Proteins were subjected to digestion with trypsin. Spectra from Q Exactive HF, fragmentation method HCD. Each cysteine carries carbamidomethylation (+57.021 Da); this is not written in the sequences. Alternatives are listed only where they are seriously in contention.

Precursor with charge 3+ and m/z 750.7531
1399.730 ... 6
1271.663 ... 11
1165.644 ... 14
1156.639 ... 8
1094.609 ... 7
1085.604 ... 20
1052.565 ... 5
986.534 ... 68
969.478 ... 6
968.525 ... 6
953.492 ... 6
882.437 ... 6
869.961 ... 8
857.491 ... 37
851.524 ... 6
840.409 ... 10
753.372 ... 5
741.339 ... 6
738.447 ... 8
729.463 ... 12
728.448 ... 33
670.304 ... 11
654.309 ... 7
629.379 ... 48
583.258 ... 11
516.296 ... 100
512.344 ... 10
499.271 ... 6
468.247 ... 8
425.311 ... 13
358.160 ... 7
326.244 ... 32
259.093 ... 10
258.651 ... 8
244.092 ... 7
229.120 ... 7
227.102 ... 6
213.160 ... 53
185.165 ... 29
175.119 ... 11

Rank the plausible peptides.
VLIVSPELQDAVEEVLPMLR
Reliability: 0.99
Alternative assignments: none

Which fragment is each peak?
175.119 = y1, 185.165 = a2, 213.160 = b2, 227.102 = int(PE), 229.120 = int(VE), 244.092 = int(QD), 258.651 = y4++, 259.093 = int(EE), 326.244 = b3, 358.160 = int(VEE), 425.311 = b4, 468.247 = int(PELQ), 499.271 = y4-NH3, 512.344 = b5, 516.296 = y4, 629.379 = y5, 654.309 = int(PELQDA), 728.448 = y6, 851.524 = b8, 857.491 = y7, 869.961 = y15++, 968.525 = y8-H2O, 986.534 = y8, 1085.604 = y9, 1094.609 = b10, 1156.639 = y10, 1165.644 = b11, 1271.663 = y11, 1399.730 = y12

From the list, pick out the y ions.
y1, y4, y5, y6, y7, y8, y9, y10, y11, y12 and y15.

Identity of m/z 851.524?
m/z 851.524 is due to b8, that is, the first 8 residues (VLIVSPEL), charge 1+.

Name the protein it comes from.
long-chain-fatty-acid--CoA ligase (zgc:101540, A0A8D3CS82), residues 256 to 275 (other genes whose proteins hold it: 1).

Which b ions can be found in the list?
b2, b3, b4, b5, b8, b10 and b11.